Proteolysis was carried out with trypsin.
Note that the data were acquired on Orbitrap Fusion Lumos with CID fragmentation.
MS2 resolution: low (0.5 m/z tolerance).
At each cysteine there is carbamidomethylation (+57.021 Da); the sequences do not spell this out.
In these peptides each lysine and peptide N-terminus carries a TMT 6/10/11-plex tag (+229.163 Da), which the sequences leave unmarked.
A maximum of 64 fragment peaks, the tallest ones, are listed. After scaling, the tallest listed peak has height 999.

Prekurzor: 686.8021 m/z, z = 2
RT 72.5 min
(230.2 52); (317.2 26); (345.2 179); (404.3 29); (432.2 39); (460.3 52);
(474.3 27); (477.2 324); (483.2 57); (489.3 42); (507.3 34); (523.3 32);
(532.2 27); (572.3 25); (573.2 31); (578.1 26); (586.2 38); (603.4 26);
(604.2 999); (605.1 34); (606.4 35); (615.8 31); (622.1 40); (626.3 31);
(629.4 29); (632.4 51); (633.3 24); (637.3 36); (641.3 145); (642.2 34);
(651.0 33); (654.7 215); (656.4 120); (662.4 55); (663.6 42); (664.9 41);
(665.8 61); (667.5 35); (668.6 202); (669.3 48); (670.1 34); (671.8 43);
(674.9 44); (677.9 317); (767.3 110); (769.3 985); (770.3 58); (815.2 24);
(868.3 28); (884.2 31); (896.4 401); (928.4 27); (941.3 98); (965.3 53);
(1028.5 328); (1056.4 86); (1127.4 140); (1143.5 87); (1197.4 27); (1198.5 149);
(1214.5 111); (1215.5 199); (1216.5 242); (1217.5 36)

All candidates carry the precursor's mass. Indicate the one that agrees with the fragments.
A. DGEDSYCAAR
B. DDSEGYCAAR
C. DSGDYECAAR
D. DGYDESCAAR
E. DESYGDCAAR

Result: C, DSGDYECAAR. Matched b and y ions: 8 for A, 9 for B, 16 for C, 9 for D and 9 for E.

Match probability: 99%
Matched peaks:
m/z 345.2: b1
m/z 404.3: a2
m/z 432.2: b2
m/z 460.3: y4-NH3
m/z 477.2: y4
m/z 489.3: b3
m/z 586.2: b4-H2O
m/z 604.2: b4
m/z 605.1: b4 13C
m/z 606.4: y5
m/z 677.9: p-H2O^2+
m/z 767.3: b5
m/z 769.3: y6
m/z 770.3: y6 13C
m/z 896.4: b6
m/z 941.3: y8
m/z 1028.5: y9
m/z 1056.4: b7
m/z 1127.4: b8
m/z 1198.5: b9